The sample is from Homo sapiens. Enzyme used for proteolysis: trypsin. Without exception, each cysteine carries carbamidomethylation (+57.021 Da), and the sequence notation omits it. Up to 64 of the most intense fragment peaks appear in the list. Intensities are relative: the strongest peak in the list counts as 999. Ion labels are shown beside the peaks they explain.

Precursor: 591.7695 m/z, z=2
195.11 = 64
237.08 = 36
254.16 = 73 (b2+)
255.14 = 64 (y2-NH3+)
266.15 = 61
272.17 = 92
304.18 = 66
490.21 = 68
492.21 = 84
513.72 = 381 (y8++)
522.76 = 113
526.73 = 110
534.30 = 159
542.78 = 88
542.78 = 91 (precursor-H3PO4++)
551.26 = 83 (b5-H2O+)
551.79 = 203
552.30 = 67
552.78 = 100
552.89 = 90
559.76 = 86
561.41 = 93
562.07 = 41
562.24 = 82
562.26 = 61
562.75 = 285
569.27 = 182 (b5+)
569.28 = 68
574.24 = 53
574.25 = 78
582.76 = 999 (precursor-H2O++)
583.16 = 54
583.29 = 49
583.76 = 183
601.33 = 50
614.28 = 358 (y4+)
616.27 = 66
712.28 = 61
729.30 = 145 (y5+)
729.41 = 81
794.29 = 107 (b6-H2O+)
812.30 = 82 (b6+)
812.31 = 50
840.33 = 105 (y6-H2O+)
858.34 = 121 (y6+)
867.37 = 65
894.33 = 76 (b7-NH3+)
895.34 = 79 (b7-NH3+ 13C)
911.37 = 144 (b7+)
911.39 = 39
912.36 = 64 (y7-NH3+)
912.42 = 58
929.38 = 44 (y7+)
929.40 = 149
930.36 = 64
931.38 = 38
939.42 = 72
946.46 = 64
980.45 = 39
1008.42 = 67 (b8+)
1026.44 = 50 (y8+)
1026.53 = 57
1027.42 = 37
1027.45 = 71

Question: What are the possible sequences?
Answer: RPAEDY(+79.97)VPR
How sure: 99%

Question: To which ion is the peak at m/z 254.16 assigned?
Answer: The identity of the m/z 254.16 peak is b2+: the first 2 residues (RP), charge 1+.